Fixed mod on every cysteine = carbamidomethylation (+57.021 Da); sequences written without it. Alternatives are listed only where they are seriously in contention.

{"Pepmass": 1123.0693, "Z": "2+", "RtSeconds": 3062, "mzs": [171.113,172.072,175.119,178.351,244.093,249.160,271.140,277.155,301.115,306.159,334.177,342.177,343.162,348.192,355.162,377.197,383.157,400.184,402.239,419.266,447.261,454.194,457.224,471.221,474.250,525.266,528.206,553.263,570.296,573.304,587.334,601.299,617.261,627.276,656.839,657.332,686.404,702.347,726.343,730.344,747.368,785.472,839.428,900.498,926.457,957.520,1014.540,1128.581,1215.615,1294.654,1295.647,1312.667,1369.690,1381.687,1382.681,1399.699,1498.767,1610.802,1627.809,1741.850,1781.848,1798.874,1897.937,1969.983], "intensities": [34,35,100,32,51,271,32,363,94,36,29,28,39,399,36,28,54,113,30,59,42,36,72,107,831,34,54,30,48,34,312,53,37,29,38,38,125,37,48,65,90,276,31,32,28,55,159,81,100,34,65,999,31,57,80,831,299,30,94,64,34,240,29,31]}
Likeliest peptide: YIAVGNEVSPSNGGDVVLPAMR
How sure: 99%
Mass error: +1.4 ppm | Matched intensity: 89% | Bonds covered: 20 of 21 | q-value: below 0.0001 | Stretches of unproven order: Y1-I2
Fragment ions:
171.11 internal-AV
172.07 internal-GN
175.12 y1
244.09 internal-NE
249.16 a2
271.14 internal-VGN
277.16 b2
301.12 internal-GNE
306.16 y2
342.18 internal-AVGN
343.16 internal-NEV
348.19 b3
377.20 y3
400.18 internal-VGNE
419.27 a4
447.26 b4
457.22 y4-17
474.25 y4
528.21 internal-PSNGGD
587.33 y5
601.30 b6-17
656.84 y13^2
686.40 y6
730.34 b7-17
747.37 b7
785.47 y7
900.50 y8
957.52 y9
1014.54 y10
1128.58 y11
1215.62 y12
1294.65 y13-18
1295.65 y13-17
1312.67 y13
1381.69 y14-18
1382.68 y14-17
1399.70 y14
1498.77 y15
1627.81 y16
1741.85 y17
1781.85 y18-17
1798.87 y18
1897.94 y19

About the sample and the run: Sample: Arabidopsis thaliana. Label-free proteomics of Arabidopsis seedlings overexpressing AtYchF1 or AtRPS7 in their respective knockdown mutant backgrounds. Lines expressing interaction-deficient mutant forms are included to assess the functional significance of the YchF1–RPS7 interaction, with Columbia wild type as a control. Sample details: material: whole seedlings; time: 11 days old. Enzyme used for proteolysis: trypsin. Tandem mass spectra were obtained on Orbitrap Fusion Lumos by means of HCD fragmentation.